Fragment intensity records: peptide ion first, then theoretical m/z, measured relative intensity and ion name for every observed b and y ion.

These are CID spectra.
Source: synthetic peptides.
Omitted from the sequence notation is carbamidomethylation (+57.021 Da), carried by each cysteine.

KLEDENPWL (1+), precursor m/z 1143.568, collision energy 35
Mz=1015.473; rel=70; assignment=y8
Mz=1012.473; rel=1000; assignment=b8
Mz=902.389; rel=20; assignment=y7
Mz=826.394; rel=170; assignment=b7
Mz=773.346; rel=20; assignment=y6
Mz=729.341; rel=740; assignment=b6
Mz=658.320; rel=20; assignment=y5
Mz=615.298; rel=280; assignment=b5
Mz=529.277; rel=80; assignment=y4
Mz=486.256; rel=240; assignment=b4
Mz=415.234; rel=130; assignment=y3

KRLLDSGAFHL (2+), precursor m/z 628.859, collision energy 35
Mz=988.557; rel=200; assignment=b9
Mz=972.515; rel=20; assignment=y9
Mz=841.489; rel=70; assignment=b8
Mz=746.347; rel=20; assignment=y7
Mz=713.430; rel=10; assignment=b6
Mz=564.812; rel=70; assignment=y10^2+
Mz=563.312; rel=1000; assignment=b10^2+
Mz=544.288; rel=10; assignment=y5
Mz=511.371; rel=40; assignment=b4
Mz=494.782; rel=20; assignment=b9^2+
Mz=416.229; rel=40; assignment=y3
Mz=398.287; rel=20; assignment=b3
Mz=285.203; rel=50; assignment=b2
Mz=269.161; rel=130; assignment=y2

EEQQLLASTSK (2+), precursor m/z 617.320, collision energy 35
Mz=1104.589; rel=26; assignment=y10
Mz=1087.527; rel=26; assignment=b10
Mz=975.547; rel=104; assignment=y9
Mz=899.447; rel=39; assignment=b8
Mz=847.488; rel=390; assignment=y8
Mz=812.415; rel=130; assignment=b7
Mz=741.378; rel=117; assignment=b6
Mz=719.430; rel=260; assignment=y7
Mz=628.294; rel=78; assignment=b5
Mz=606.346; rel=688; assignment=y6
Mz=552.798; rel=39; assignment=y10^2+
Mz=515.210; rel=39; assignment=b4
Mz=493.262; rel=1000; assignment=y5
Mz=488.277; rel=169; assignment=y9^2+
Mz=424.248; rel=39; assignment=y8^2+
Mz=422.225; rel=727; assignment=y4
Mz=387.151; rel=78; assignment=b3
Mz=360.219; rel=26; assignment=y7^2+
Mz=335.193; rel=156; assignment=y3
Mz=303.676; rel=26; assignment=y6^2+
Mz=259.092; rel=39; assignment=b2
Mz=234.145; rel=65; assignment=y2

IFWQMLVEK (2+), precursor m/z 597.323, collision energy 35
Mz=1080.555; rel=70; assignment=y8
Mz=1047.533; rel=40; assignment=b8
Mz=933.486; rel=1000; assignment=y7
Mz=918.491; rel=60; assignment=b7
Mz=819.422; rel=100; assignment=b6
Mz=747.407; rel=200; assignment=y6
Mz=706.338; rel=60; assignment=b5
Mz=619.348; rel=160; assignment=y5
Mz=575.298; rel=60; assignment=b4
Mz=540.781; rel=90; assignment=y8^2+
Mz=488.308; rel=90; assignment=y4
Mz=467.247; rel=290; assignment=y7^2+
Mz=447.239; rel=50; assignment=b3
Mz=375.224; rel=120; assignment=y3
Mz=276.155; rel=40; assignment=y2
Mz=261.160; rel=180; assignment=b2

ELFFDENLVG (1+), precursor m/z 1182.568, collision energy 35
Mz=1107.536; rel=1000; assignment=b9
Mz=1008.467; rel=460; assignment=b8
Mz=940.441; rel=20; assignment=y8
Mz=895.383; rel=60; assignment=b7
Mz=793.373; rel=10; assignment=y7
Mz=781.340; rel=20; assignment=b6
Mz=652.298; rel=20; assignment=b5

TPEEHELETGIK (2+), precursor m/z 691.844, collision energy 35
Mz=1236.574; rel=333; assignment=b11
Mz=1184.579; rel=258; assignment=y10
Mz=1123.490; rel=167; assignment=b10
Mz=1066.469; rel=106; assignment=b9
Mz=1055.537; rel=530; assignment=y9
Mz=965.421; rel=424; assignment=b8
Mz=926.494; rel=849; assignment=y8
Mz=836.378; rel=151; assignment=b7
Mz=789.435; rel=318; assignment=y7
Mz=723.294; rel=136; assignment=b6
Mz=660.393; rel=864; assignment=y6
Mz=641.320; rel=1000; assignment=y11^2+
Mz=618.791; rel=667; assignment=b11^2+
Mz=594.252; rel=121; assignment=b5
Mz=592.793; rel=424; assignment=y10^2+
Mz=562.249; rel=61; assignment=b10^2+
Mz=547.309; rel=242; assignment=y5
Mz=533.738; rel=61; assignment=b9^2+
Mz=528.272; rel=197; assignment=y9^2+
Mz=483.214; rel=15; assignment=b8^2+
Mz=463.751; rel=167; assignment=y8^2+
Mz=457.193; rel=273; assignment=b4
Mz=418.266; rel=485; assignment=y4
Mz=395.221; rel=61; assignment=y7^2+
Mz=362.151; rel=30; assignment=b6^2+
Mz=328.150; rel=91; assignment=b3
Mz=317.218; rel=76; assignment=y3
Mz=260.197; rel=45; assignment=y2
Mz=199.108; rel=45; assignment=b2

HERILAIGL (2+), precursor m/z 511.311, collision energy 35
Mz=890.521; rel=70; assignment=b8
Mz=884.556; rel=90; assignment=y8
Mz=833.499; rel=230; assignment=b7
Mz=755.514; rel=90; assignment=y7
Mz=720.415; rel=360; assignment=b6
Mz=649.378; rel=160; assignment=b5
Mz=536.294; rel=20; assignment=b4
Mz=445.764; rel=640; assignment=b8^2+
Mz=423.210; rel=30; assignment=b3
Mz=417.253; rel=1000; assignment=b7^2+
Mz=373.245; rel=30; assignment=y4
Mz=360.711; rel=400; assignment=b6^2+
Mz=325.193; rel=50; assignment=b5^2+
Mz=302.207; rel=50; assignment=y3
Mz=267.109; rel=30; assignment=b2
Mz=189.123; rel=90; assignment=y2

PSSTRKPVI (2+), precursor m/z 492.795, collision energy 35
Mz=887.531; rel=100; assignment=y8
Mz=853.489; rel=20; assignment=b8
Mz=800.499; rel=170; assignment=y7
Mz=754.421; rel=10; assignment=b7
Mz=713.467; rel=50; assignment=y6
Mz=657.368; rel=280; assignment=b6
Mz=612.419; rel=30; assignment=y5
Mz=529.273; rel=50; assignment=b5
Mz=456.318; rel=50; assignment=y4
Mz=444.269; rel=210; assignment=y8^2+
Mz=427.248; rel=1000; assignment=b8^2+
Mz=400.753; rel=130; assignment=y7^2+
Mz=377.714; rel=70; assignment=b7^2+
Mz=329.188; rel=30; assignment=b6^2+
Mz=328.223; rel=90; assignment=y3
Mz=231.170; rel=10; assignment=y2
Mz=185.092; rel=80; assignment=b2

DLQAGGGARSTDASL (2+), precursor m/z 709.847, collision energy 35
Mz=1200.560; rel=250; assignment=b13
Mz=1190.576; rel=10; assignment=y13
Mz=1129.523; rel=120; assignment=b12
Mz=1062.517; rel=230; assignment=y12
Mz=1014.496; rel=140; assignment=b11
Mz=991.480; rel=290; assignment=y11
Mz=934.459; rel=130; assignment=y10
Mz=913.449; rel=60; assignment=b10
Mz=877.437; rel=90; assignment=y9
Mz=826.417; rel=160; assignment=b9
Mz=820.416; rel=50; assignment=y8
Mz=749.379; rel=120; assignment=y7
Mz=670.315; rel=70; assignment=b8
Mz=652.334; rel=70; assignment=y14^2+
Mz=644.300; rel=1000; assignment=b14^2+
Mz=600.784; rel=480; assignment=b13^2+
Mz=599.278; rel=40; assignment=b7
Mz=595.792; rel=130; assignment=y13^2+
Mz=593.278; rel=80; assignment=y6
Mz=565.265; rel=60; assignment=b12^2+
Mz=542.257; rel=60; assignment=b6
Mz=507.752; rel=20; assignment=b11^2+
Mz=506.246; rel=30; assignment=y5
Mz=485.235; rel=50; assignment=b5
Mz=428.214; rel=110; assignment=b4
Mz=413.712; rel=50; assignment=b9^2+
Mz=405.198; rel=30; assignment=y4
Mz=375.193; rel=20; assignment=y7^2+
Mz=357.177; rel=90; assignment=b3
Mz=290.171; rel=20; assignment=y3
Mz=229.118; rel=20; assignment=b2
Mz=219.134; rel=50; assignment=y2

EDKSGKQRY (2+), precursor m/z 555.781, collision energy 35
Mz=738.389; rel=367; assignment=y6
Mz=651.357; rel=200; assignment=y5
Mz=645.320; rel=33; assignment=b6
Mz=594.336; rel=67; assignment=y4
Mz=491.259; rel=400; assignment=y8^2+
Mz=466.241; rel=200; assignment=y3
Mz=465.244; rel=300; assignment=b8^2+
Mz=460.204; rel=33; assignment=b4
Mz=433.746; rel=1000; assignment=y7^2+
Mz=369.698; rel=67; assignment=y6^2+
Mz=338.182; rel=67; assignment=y2

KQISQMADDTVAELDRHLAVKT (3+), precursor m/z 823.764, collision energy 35
Mz=1645.774; rel=40; assignment=b15
Mz=1452.817; rel=20; assignment=y13
Mz=1417.663; rel=10; assignment=b13
Mz=1252.701; rel=40; assignment=y11
Mz=1217.583; rel=20; assignment=b11
Mz=1181.664; rel=20; assignment=y10
Mz=1175.613; rel=70; assignment=b21^2+
Mz=1171.094; rel=370; assignment=y21^2+
Mz=1118.515; rel=50; assignment=b10
Mz=1111.565; rel=740; assignment=b20^2+
Mz=1107.065; rel=500; assignment=y20^2+
Mz=1062.031; rel=410; assignment=b19^2+
Mz=1052.621; rel=70; assignment=y9
Mz=1050.523; rel=440; assignment=y19^2+
Mz=1026.513; rel=110; assignment=b18^2+
Mz=1017.467; rel=100; assignment=b9
Mz=1007.007; rel=80; assignment=y18^2+
Mz=969.971; rel=170; assignment=b17^2+
Mz=942.978; rel=120; assignment=y17^2+
Mz=939.537; rel=50; assignment=y8
Mz=902.440; rel=80; assignment=b8
Mz=901.441; rel=60; assignment=b16^2+
Mz=877.458; rel=220; assignment=y16^2+
Mz=841.939; rel=50; assignment=y15^2+
Mz=787.413; rel=90; assignment=b7
Mz=784.426; rel=1000; assignment=y14^2+
Mz=765.877; rel=30; assignment=b14^2+
Mz=726.912; rel=140; assignment=y13^2+
Mz=716.376; rel=50; assignment=b6
Mz=709.335; rel=30; assignment=b13^2+
Mz=676.388; rel=20; assignment=y12^2+
Mz=668.409; rel=40; assignment=y6
Mz=644.814; rel=20; assignment=b12^2+
Mz=626.854; rel=20; assignment=y11^2+
Mz=591.336; rel=20; assignment=y10^2+
Mz=585.336; rel=20; assignment=b5
Mz=559.761; rel=10; assignment=b10^2+
Mz=531.350; rel=20; assignment=y5
Mz=526.814; rel=10; assignment=y9^2+
Mz=457.277; rel=10; assignment=b4
Mz=418.266; rel=30; assignment=y4
Mz=412.759; rel=60; assignment=y7^2+
Mz=370.245; rel=30; assignment=b3
Mz=347.229; rel=10; assignment=y3
Mz=248.160; rel=20; assignment=y2

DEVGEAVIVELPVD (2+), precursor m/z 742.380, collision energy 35
Mz=1251.647; rel=31; assignment=b12
Mz=1239.683; rel=94; assignment=y12
Mz=1154.594; rel=312; assignment=b11
Mz=1140.615; rel=62; assignment=y11
Mz=1041.510; rel=344; assignment=b10
Mz=954.551; rel=125; assignment=y9
Mz=912.467; rel=500; assignment=b9
Mz=883.513; rel=94; assignment=y8
Mz=813.399; rel=812; assignment=b8
Mz=784.445; rel=625; assignment=y7
Mz=700.315; rel=750; assignment=b7
Mz=671.361; rel=1000; assignment=y6
Mz=601.246; rel=188; assignment=b6
Mz=572.293; rel=344; assignment=y5
Mz=530.209; rel=125; assignment=b5
Mz=443.250; rel=281; assignment=y4
Mz=401.167; rel=62; assignment=b4
Mz=344.145; rel=62; assignment=b3
Mz=330.166; rel=344; assignment=y3
Mz=245.077; rel=31; assignment=b2

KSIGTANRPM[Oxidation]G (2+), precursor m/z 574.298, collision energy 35
Mz=1019.494; rel=1000; assignment=y10
Mz=932.462; rel=938; assignment=y9
Mz=828.469; rel=312; assignment=b8
Mz=819.378; rel=1000; assignment=y8
Mz=762.356; rel=312; assignment=y7
Mz=661.309; rel=312; assignment=y6
Mz=590.271; rel=188; assignment=y5
Mz=558.325; rel=438; assignment=b6
Mz=536.782; rel=250; assignment=b10^2+
Mz=510.251; rel=562; assignment=y10^2+
Mz=487.287; rel=188; assignment=b5
Mz=476.229; rel=188; assignment=y4
Mz=466.735; rel=125; assignment=y9^2+
Mz=463.264; rel=62; assignment=b9^2+
Mz=414.738; rel=125; assignment=b8^2+
Mz=410.193; rel=62; assignment=y8^2+
Mz=386.240; rel=125; assignment=b4
Mz=329.218; rel=62; assignment=b3
Mz=320.127; rel=188; assignment=y3
Mz=216.134; rel=188; assignment=b2

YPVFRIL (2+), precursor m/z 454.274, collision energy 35
Mz=776.445; rel=20; assignment=b6
Mz=744.477; rel=120; assignment=y6
Mz=647.424; rel=450; assignment=y5
Mz=548.355; rel=270; assignment=y4
Mz=401.287; rel=40; assignment=y3
Mz=388.726; rel=70; assignment=b6^2+
Mz=372.742; rel=1000; assignment=y6^2+
Mz=360.192; rel=70; assignment=b3
Mz=332.184; rel=20; assignment=b5^2+
Mz=324.216; rel=70; assignment=y5^2+
Mz=261.123; rel=140; assignment=b2
Mz=245.186; rel=10; assignment=y2